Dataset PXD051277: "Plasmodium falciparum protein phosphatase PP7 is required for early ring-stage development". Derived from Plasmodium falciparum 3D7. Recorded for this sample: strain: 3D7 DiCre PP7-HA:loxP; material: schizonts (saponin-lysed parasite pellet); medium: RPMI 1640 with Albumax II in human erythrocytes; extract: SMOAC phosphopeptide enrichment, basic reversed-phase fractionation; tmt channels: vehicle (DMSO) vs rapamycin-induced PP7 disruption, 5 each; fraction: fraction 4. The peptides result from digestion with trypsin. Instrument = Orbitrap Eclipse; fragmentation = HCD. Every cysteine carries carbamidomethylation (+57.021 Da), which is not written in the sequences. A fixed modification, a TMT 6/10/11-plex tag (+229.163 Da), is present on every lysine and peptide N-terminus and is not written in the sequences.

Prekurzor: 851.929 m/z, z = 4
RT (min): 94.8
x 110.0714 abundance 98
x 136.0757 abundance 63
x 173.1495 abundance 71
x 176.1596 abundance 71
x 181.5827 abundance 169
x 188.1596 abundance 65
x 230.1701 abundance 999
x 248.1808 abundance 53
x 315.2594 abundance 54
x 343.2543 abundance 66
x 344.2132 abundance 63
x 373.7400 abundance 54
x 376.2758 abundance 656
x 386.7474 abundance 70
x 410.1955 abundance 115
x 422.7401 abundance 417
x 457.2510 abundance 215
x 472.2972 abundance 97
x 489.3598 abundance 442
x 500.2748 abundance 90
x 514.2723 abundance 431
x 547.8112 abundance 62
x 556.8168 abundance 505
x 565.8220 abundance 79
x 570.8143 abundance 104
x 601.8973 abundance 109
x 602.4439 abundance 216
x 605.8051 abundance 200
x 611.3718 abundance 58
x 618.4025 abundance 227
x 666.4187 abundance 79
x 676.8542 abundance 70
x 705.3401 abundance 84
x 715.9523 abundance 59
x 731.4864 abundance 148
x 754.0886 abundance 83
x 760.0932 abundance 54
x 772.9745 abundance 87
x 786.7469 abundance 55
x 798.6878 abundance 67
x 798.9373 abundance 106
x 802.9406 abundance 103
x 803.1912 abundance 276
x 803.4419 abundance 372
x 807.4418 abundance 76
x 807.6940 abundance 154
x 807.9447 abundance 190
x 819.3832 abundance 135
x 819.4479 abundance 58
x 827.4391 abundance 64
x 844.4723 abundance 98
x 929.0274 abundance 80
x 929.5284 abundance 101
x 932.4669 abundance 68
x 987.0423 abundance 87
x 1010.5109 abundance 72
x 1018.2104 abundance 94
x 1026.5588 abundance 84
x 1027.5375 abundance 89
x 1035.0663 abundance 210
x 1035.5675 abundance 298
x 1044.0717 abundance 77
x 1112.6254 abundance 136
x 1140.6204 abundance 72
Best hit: IERTDS[+79.9663]NIPDS[+79.9663]NENVENKIEIK
Probability correct: 0.99
Mods: phosphorylation on S6 and phosphorylation on S11; Calculated monoisotopic mass: 3403.6882 Da; Matched intensity: 54%; Bond coverage: 11 of 21; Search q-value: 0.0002; Protein match: Uncharacterized protein (PF3D7_1013200, Q8IJR3); Organism: Plasmodium falciparum; Stretches of unproven order: R3-D5, S6-E13, N17-K18
Fragment annotation: 230.17 = cleaved tag, 315.26 = a1, 343.25 = b1, 376.28 = y1, 422.74 = b5 2+, 457.25 = b6-H3PO4 2+, 472.30 = b2, 489.36 = y2, 514.27 = b7-H3PO4 2+, 570.81 = b8-H3PO4 2+, 601.90 = y6 2+, 611.37 = b3-NH3, 618.40 = y3, 666.42 = y7 2+, 676.85 = b10-H3PO4 2+, 715.95 = y8 2+, 731.49 = y4, 772.97 = y9 2+, 827.44 = precursor-H3PO4 4+, 844.47 = b5, 929.03 = y12-H3PO4 2+, 929.53 = y12-H3PO4 2+ isotope, 1027.54 = b7-H3PO4, 1035.07 = y14-H3PO4 2+, 1035.57 = y14-H3PO4 2+ isotope